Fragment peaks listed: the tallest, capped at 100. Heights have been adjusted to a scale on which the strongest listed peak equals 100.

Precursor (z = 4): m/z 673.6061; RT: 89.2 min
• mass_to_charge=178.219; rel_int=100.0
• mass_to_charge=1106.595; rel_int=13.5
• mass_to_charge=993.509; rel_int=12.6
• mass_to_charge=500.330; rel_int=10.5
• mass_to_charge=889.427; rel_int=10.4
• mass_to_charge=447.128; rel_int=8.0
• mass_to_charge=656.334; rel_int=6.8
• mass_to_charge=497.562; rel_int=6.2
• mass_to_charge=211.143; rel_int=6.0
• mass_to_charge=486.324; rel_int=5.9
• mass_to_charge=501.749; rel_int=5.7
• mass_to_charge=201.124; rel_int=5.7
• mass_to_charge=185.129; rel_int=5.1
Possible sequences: {"KYAPTEAQLNAVDALIDSMSLAK[GG]K": "tentative"}
Measured neutral mass: 2690.395 Da
Identified fragments: 993.509 -> y8; 1106.595 -> y9; 889.427 -> b8

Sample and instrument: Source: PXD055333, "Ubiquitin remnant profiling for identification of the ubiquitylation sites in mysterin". Species sampled: Homo sapiens. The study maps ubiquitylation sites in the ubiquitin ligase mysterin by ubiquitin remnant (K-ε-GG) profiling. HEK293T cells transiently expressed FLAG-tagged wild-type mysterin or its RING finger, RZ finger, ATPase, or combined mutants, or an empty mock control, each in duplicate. Sample details: strain: HEK293T; material: cells; genotype: mysterin RING finger mutant (H4014N) overexpression; extract: K-ε-GG ubiquitin remnant peptide enrichment. Digest: trypsin. Instrument: Orbitrap Fusion Lumos, HCD.